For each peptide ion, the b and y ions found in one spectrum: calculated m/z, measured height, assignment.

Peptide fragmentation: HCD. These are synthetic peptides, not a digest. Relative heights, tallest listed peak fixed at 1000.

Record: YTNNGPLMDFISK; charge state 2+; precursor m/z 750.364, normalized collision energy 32
mz 147.113 intens 297 [y(1)]
mz 234.145 intens 979 [y(2)]
mz 265.118 intens 423 [b(2)]
mz 347.229 intens 293 [y(3)]
mz 379.161 intens 76 [b(3)]
mz 427.228 intens 32 [y(7)++]
mz 475.754 intens 180 [y(8)++]
mz 493.204 intens 78 [b(4)]
mz 494.297 intens 569 [y(4)]
mz 504.265 intens 22 [y(9)++]
mz 550.226 intens 138 [b(5)]
mz 561.287 intens 28 [y(10)++]
mz 609.324 intens 676 [y(5)]
mz 618.308 intens 28 [y(11)++]
mz 740.365 intens 696 [y(6)]
mz 853.449 intens 189 [y(7)]
mz 950.502 intens 997 [y(8)]
mz 1006.430 intens 20 [b(9)]
mz 1007.523 intens 1000 [y(9)]
mz 1121.566 intens 383 [y(10)]
mz 1235.609 intens 347 [y(11)]
mz 1336.657 intens 70 [y(12)]

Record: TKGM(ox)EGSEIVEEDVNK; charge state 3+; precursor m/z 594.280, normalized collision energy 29
mz 147.113 intens 94 [y(1)]
mz 230.150 intens 62 [b(2)]
mz 261.156 intens 276 [y(2)]
mz 360.224 intens 118 [y(3)]
mz 416.706 intens 103 [y(7)++]
mz 418.676 intens 97 [b(8)++]
mz 434.207 intens 25 [b(4)]
mz 475.251 intens 145 [y(4)]
mz 604.294 intens 414 [y(5)]
mz 620.271 intens 49 [b(6)]
mz 707.303 intens 64 [b(7)]
mz 733.336 intens 1000 [y(6)]
mz 832.405 intens 792 [y(7)]
mz 836.345 intens 770 [b(8)]
mz 840.393 intens 17 [y(15)++]
mz 945.489 intens 106 [y(8)]
mz 949.430 intens 501 [b(9)]
mz 1048.498 intens 43 [b(10)]

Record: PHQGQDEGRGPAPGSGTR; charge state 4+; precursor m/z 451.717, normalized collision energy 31
mz 175.119 intens 438 [y(1)]
mz 182.092 intens 17 [b(3)++]
mz 235.119 intens 459 [b(2)]
mz 274.632 intens 69 [b(5)++]
mz 276.167 intens 28 [y(2)]
mz 287.651 intens 813 [y(6)++]
mz 332.146 intens 95 [b(6)++]
mz 333.188 intens 145 [y(3)]
mz 354.829 intens 59 [b(10)+++]
mz 363.178 intens 108 [b(3)]
mz 387.179 intens 22 [b(11)+++]
mz 420.220 intens 345 [y(4)]
mz 443.209 intens 49 [b(13)+++]
mz 477.242 intens 970 [y(5)]
mz 506.768 intens 234 [y(11)++]
mz 531.739 intens 392 [b(10)++]
mz 548.258 intens 51 [b(5)]
mz 571.289 intens 141 [y(12)++]
mz 574.294 intens 332 [y(6)]
mz 580.266 intens 79 [b(11)++]
mz 615.784 intens 1000 [b(12)++]
mz 628.803 intens 284 [y(13)++]
mz 663.284 intens 60 [b(6)]
mz 692.821 intens 69 [b(14)++]

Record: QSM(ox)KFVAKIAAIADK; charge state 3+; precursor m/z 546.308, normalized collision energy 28
mz 147.113 intens 587 [y(1)]
mz 216.098 intens 64 [b(2)]
mz 262.140 intens 192 [y(2)]
mz 333.177 intens 185 [y(3)]
mz 351.213 intens 127 [y(7)++]
mz 415.261 intens 234 [y(8)++]
mz 446.261 intens 164 [y(4)]
mz 450.779 intens 151 [y(9)++]
mz 468.752 intens 97 [b(8)++]
mz 491.228 intens 51 [b(4)]
mz 500.314 intens 61 [y(10)++]
mz 517.298 intens 493 [y(5)]
mz 560.813 intens 50 [b(10)++]
mz 573.848 intens 88 [y(11)++]
mz 588.335 intens 1000 [y(6)]
mz 596.331 intens 66 [b(11)++]
mz 637.895 intens 58 [y(12)++]
mz 652.873 intens 33 [b(12)++]
mz 688.392 intens 37 [b(13)++]
mz 701.419 intens 732 [y(7)]
mz 711.413 intens 142 [y(13)++]
mz 745.905 intens 157 [b(14)++]
mz 754.929 intens 230 [y(14)++]
mz 808.402 intens 95 [b(7)]
mz 829.514 intens 113 [y(8)]
mz 900.551 intens 99 [y(9)]

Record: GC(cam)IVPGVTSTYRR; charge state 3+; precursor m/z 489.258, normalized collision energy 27
mz 175.119 intens 24 [y(1)]
mz 218.059 intens 217 [b(2)]
mz 331.143 intens 134 [b(3)]
mz 430.212 intens 17 [b(4)]
mz 518.780 intens 1000 [y(9)++]
mz 568.315 intens 469 [y(10)++]
mz 624.857 intens 594 [y(11)++]
mz 783.411 intens 4 [y(6)]
mz 1036.553 intens 11 [y(9)]

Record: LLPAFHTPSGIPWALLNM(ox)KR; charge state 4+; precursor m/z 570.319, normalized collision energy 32
mz 175.119 intens 174 [y(1)]
mz 227.175 intens 465 [b(2)]
mz 303.214 intens 19 [y(2)]
mz 339.192 intens 84 [y(5)++]
mz 382.215 intens 136 [y(9)+++]
mz 395.734 intens 114 [y(6)++]
mz 431.252 intens 78 [y(7)++]
mz 450.249 intens 51 [y(3)]
mz 500.278 intens 182 [y(13)+++]
mz 524.292 intens 98 [y(8)++]
mz 564.292 intens 357 [y(4)]
mz 572.818 intens 1000 [y(9)++]
mz 629.360 intens 28 [y(10)++]
mz 652.349 intens 93 [y(17)+++]
mz 677.376 intens 313 [y(5)]
mz 684.700 intens 311 [y(18)+++]
mz 701.387 intens 68 [y(12)++]
mz 722.394 intens 28 [y(19)+++]
mz 749.914 intens 366 [y(13)++]
mz 790.460 intens 289 [y(6)]
mz 800.437 intens 119 [y(14)++]
mz 801.446 intens 56 [b(15)++]
mz 861.497 intens 311 [y(7)]
mz 868.967 intens 25 [y(15)++]
mz 1047.577 intens 113 [y(8)]
mz 1144.630 intens 261 [y(9)]

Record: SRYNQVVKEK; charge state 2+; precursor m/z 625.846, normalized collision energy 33
mz 147.113 intens 255 [y(1)]
mz 276.155 intens 317 [y(2)]
mz 325.156 intens 151 [b(5)++]
mz 374.690 intens 110 [b(6)++]
mz 404.250 intens 236 [y(3)]
mz 521.247 intens 118 [b(4)]
mz 552.793 intens 703 [b(9)++]
mz 649.305 intens 368 [b(5)]
mz 748.374 intens 561 [b(6)]
mz 847.442 intens 1000 [b(7)]
mz 975.537 intens 870 [b(8)]
mz 1104.580 intens 212 [b(9)]

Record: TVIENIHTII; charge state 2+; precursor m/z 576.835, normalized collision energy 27
mz 132.102 intens 98 [y(1)]
mz 201.123 intens 837 [b(2)]
mz 245.186 intens 31 [y(2)]
mz 314.207 intens 79 [b(3)]
mz 443.250 intens 23 [b(4)]
mz 454.745 intens 77 [b(8)++]
mz 476.777 intens 138 [y(8)++]
mz 483.293 intens 111 [y(4)]
mz 511.287 intens 38 [b(9)++]
mz 526.311 intens 18 [y(9)++]
mz 596.377 intens 35 [y(5)]
mz 710.420 intens 129 [y(6)]
mz 807.436 intens 23 [b(7)]
mz 839.462 intens 372 [y(7)]
mz 908.484 intens 66 [b(8)]
mz 952.546 intens 1000 [y(8)]
mz 1021.568 intens 36 [b(9)]

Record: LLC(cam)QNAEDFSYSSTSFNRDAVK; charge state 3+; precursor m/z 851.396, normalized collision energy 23
mz 147.113 intens 39 [y(1)]
mz 227.175 intens 246 [b(2)]
mz 246.181 intens 12 [y(2)]
mz 317.218 intens 30 [y(3)]
mz 387.206 intens 283 [b(3)]
mz 515.265 intens 68 [b(4)]
mz 562.788 intens 10 [y(10)++]
mz 606.304 intens 30 [y(11)++]
mz 629.308 intens 55 [b(5)]
mz 687.836 intens 27 [y(12)++]
mz 700.345 intens 40 [b(6)]
mz 731.352 intens 78 [y(13)++]
mz 804.886 intens 101 [y(14)++]
mz 862.400 intens 245 [y(15)++]
mz 926.921 intens 463 [y(16)++]
mz 944.414 intens 17 [b(8)]
mz 962.440 intens 446 [y(17)++]
mz 1019.461 intens 702 [y(18)++]
mz 1083.490 intens 556 [y(19)++]
mz 1091.483 intens 12 [b(9)]
mz 1118.484 intens 22 [b(19)++]
mz 1154.003 intens 12 [b(20)++]
mz 1163.506 intens 1000 [y(20)++]
mz 1211.601 intens 25 [y(11)]
mz 1220.048 intens 59 [y(21)++]
mz 1608.765 intens 14 [y(14)]

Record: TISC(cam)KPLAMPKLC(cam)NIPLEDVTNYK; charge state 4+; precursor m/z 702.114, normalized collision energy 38
mz 147.113 intens 741 [y(1)]
mz 215.139 intens 955 [b(2)]
mz 310.176 intens 532 [y(2)]
mz 424.219 intens 386 [y(3)]
mz 525.267 intens 745 [y(4)]
mz 539.774 intens 383 [y(9)++]
mz 590.297 intens 170 [b(5)]
mz 624.335 intens 423 [y(5)]
mz 739.362 intens 573 [y(6)]
mz 807.912 intens 347 [b(14)++]
mz 868.405 intens 609 [y(7)]
mz 871.471 intens 398 [b(8)]
mz 981.489 intens 330 [y(8)]
mz 1002.511 intens 379 [b(9)]
mz 1078.542 intens 1000 [y(9)]
mz 1091.557 intens 233 [b(19)++]

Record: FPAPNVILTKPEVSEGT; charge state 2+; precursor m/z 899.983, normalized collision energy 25
mz 120.066 intens 21 [y(1)]
mz 177.087 intens 64 [y(2)]
mz 245.128 intens 749 [b(2)]
mz 306.130 intens 74 [y(3)]
mz 316.166 intens 1000 [b(3)]
mz 393.162 intens 199 [y(4)]
mz 413.218 intens 106 [b(4)]
mz 492.230 intens 94 [y(5)]
mz 527.261 intens 104 [b(5)]
mz 589.850 intens 17 [b(11)++]
mz 621.273 intens 13 [y(6)]
mz 626.330 intens 489 [b(6)]
mz 654.372 intens 152 [b(12)++]
mz 703.906 intens 273 [b(13)++]
mz 718.325 intens 818 [y(7)]
mz 739.414 intens 543 [b(7)]
mz 742.404 intens 854 [y(14)++]
mz 747.422 intens 175 [b(14)++]
mz 777.922 intens 279 [y(15)++]
mz 811.943 intens 628 [b(15)++]
mz 826.449 intens 486 [y(16)++]
mz 840.454 intens 380 [b(16)++]
mz 846.420 intens 334 [y(8)]
mz 852.498 intens 396 [b(8)]
mz 947.468 intens 439 [y(9)]
mz 953.545 intens 237 [b(9)]
mz 1060.552 intens 542 [y(10)]
mz 1081.641 intens 392 [b(10)]
mz 1173.636 intens 482 [y(11)]
mz 1178.693 intens 36 [b(11)]
mz 1272.705 intens 95 [y(12)]
mz 1307.736 intens 107 [b(12)]
mz 1386.747 intens 58 [y(13)]
mz 1406.804 intens 125 [b(13)]
mz 1483.800 intens 530 [y(14)]
mz 1493.836 intens 26 [b(14)]
mz 1554.837 intens 206 [y(15)]

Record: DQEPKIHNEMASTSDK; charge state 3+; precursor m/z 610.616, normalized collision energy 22
mz 147.113 intens 41 [y(1)]
mz 244.093 intens 385 [b(2)]
mz 373.135 intens 283 [b(3)]
mz 424.717 intens 74 [b(7)++]
mz 481.738 intens 234 [b(8)++]
mz 491.711 intens 52 [y(9)++]
mz 537.251 intens 128 [y(5)]
mz 546.259 intens 317 [b(9)++]
mz 608.289 intens 186 [y(6)]
mz 611.780 intens 156 [b(10)++]
mz 647.298 intens 120 [b(11)++]
mz 729.356 intens 1000 [y(13)++]
mz 739.329 intens 239 [y(7)]
mz 784.854 intens 205 [b(14)++]
mz 793.878 intens 411 [y(14)++]
mz 842.368 intens 151 [b(15)++]
mz 848.426 intens 71 [b(7)]
mz 868.372 intens 126 [y(8)]
mz 982.415 intens 147 [y(9)]

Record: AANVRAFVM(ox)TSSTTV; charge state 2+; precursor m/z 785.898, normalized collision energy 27
mz 118.086 intens 41 [y(1)]
mz 143.081 intens 66 [b(2)]
mz 219.134 intens 1000 [y(2)]
mz 257.124 intens 101 [b(3)]
mz 320.182 intens 226 [y(3)]
mz 356.193 intens 70 [b(4)]
mz 407.214 intens 93 [y(4)]
mz 415.238 intens 46 [b(8)++]
mz 488.755 intens 529 [b(9)++]
mz 494.246 intens 76 [y(5)]
mz 512.294 intens 205 [b(5)]
mz 539.279 intens 559 [b(10)++]
mz 582.795 intens 411 [b(11)++]
mz 583.331 intens 214 [b(6)]
mz 595.293 intens 164 [y(6)]
mz 608.306 intens 377 [y(11)++]
mz 626.311 intens 68 [b(12)++]
mz 676.835 intens 20 [b(13)++]
mz 727.359 intens 63 [b(14)++]
mz 730.399 intens 447 [b(7)]
mz 742.329 intens 132 [y(7)]
mz 750.380 intens 22 [y(14)++]
mz 829.468 intens 867 [b(8)]
mz 841.397 intens 38 [y(8)]
mz 976.503 intens 614 [b(9)]
mz 1077.551 intens 373 [b(10)]
mz 1164.583 intens 662 [b(11)]
mz 1215.604 intens 57 [y(11)]
mz 1251.615 intens 500 [b(12)]
mz 1314.672 intens 17 [y(12)]
mz 1352.663 intens 331 [b(13)]
mz 1428.715 intens 16 [y(13)]